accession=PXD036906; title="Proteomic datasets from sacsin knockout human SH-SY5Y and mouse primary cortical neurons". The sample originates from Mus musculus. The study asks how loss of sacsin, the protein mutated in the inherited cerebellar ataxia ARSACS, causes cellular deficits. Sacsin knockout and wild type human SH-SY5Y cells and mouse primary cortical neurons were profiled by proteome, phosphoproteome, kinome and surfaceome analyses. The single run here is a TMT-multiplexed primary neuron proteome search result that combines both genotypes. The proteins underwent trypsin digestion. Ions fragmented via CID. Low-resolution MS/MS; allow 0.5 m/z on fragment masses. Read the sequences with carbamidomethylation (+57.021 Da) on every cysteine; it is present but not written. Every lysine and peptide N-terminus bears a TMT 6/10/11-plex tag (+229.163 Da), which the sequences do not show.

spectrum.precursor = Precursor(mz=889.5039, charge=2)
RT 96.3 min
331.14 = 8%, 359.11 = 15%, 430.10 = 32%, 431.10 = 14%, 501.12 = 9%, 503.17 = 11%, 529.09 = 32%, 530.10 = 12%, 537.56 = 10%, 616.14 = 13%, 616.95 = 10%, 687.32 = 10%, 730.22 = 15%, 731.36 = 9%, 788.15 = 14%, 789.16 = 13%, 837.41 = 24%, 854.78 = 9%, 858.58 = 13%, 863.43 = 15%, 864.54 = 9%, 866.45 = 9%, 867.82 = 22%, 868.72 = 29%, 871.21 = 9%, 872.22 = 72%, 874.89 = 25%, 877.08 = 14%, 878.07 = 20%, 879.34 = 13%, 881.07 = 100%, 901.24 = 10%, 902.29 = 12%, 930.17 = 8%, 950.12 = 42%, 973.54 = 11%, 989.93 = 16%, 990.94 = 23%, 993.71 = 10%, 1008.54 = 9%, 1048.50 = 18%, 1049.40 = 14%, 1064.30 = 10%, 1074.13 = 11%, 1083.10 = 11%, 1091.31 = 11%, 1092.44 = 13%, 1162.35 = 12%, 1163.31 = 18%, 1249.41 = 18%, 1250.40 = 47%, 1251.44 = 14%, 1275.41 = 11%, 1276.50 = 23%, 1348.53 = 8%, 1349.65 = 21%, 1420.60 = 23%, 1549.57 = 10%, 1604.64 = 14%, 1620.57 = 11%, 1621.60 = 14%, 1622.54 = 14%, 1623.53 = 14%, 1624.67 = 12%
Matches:
  EAVSNFLTALSLQR (99%)
PTMs: only the fixed ones; Elemental formula: C76[13C]4H133N20[15N]O24; Precursor mass error: -0.2 ppm; Matched intensity: 26%; Bond coverage: 8 of 13; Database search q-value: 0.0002; Observed mass: 1776.993 Da
Fragment matches:
331.14,a1
359.11,b1
430.10,b2
501.12,a3
503.17,y4
529.09,b3
530.10,b3 M+1
616.14,b4 or y5
687.32,y6
730.22,b5
731.36,b5 M+1
788.15,y7
877.08,b6
901.24,y8
1048.50,y9
1049.40,y9 M+1
1091.31,b8
1162.35,b9 or y10
1249.41,y11
1275.41,b10
1348.53,y12